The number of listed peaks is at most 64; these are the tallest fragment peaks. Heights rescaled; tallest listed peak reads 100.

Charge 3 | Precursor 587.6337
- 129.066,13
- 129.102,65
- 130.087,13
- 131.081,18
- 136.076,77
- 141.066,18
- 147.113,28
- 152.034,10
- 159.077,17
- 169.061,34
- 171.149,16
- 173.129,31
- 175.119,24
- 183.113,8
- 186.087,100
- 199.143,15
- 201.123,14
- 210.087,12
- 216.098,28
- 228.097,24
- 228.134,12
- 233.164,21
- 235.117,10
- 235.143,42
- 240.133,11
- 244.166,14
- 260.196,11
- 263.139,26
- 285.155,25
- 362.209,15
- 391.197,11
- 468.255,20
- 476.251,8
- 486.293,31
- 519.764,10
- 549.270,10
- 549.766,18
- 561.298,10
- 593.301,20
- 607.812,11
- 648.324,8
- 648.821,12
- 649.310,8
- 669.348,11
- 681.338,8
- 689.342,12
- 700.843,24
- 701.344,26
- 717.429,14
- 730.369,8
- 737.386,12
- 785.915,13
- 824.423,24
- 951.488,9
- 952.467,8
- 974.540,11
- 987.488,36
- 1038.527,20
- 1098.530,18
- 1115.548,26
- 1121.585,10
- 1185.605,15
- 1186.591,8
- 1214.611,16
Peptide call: GQVVYVQYSNHPELK
Probability correct: 0.90
Alternatives: none found
Formula: C80H121N21O24
Theoretical neutral mass: 1759.8893 Da
Error: -5.7 ppm
Share of listed intensity explained: 58%
Bond coverage: 11 of 14
Precursor neutral mass: 1759.879 Da
Order taken from the database: G1-Q2, N10-H11, P12-E13
Assigned peaks:
  129.102 y1-18
  130.087 y1-17
  136.076 imm. Y
  147.113 y1
  169.061 b2-17
  171.149 internal-VV-28
  186.087 b2
  199.143 internal-VV
  228.134 internal-QV
  235.117 internal-HP
  235.143 internal-VY-28
  260.196 y2
  263.139 internal-VY
  285.155 b3
  362.209 internal-VVY
  391.197 internal-YVQ
  486.293 y4
  549.270 y9-18^2
  549.766 y9-17^2
  607.812 y10^2
  689.342 y11^2
  730.369 y12-17^2
  737.386 y6
  824.423 y7
  987.488 y8
  1098.530 y9-17
  1115.548 y9
  1214.611 y10

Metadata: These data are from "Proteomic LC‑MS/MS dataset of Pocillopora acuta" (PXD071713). The analysed material came from Pocillopora acuta. Recorded for this sample: material: whole larvae (pool of 10); time: stage 4 settler. Cleavage enzyme: trypsin. Fragmentation by HCD; spectra measured on Q Exactive HF.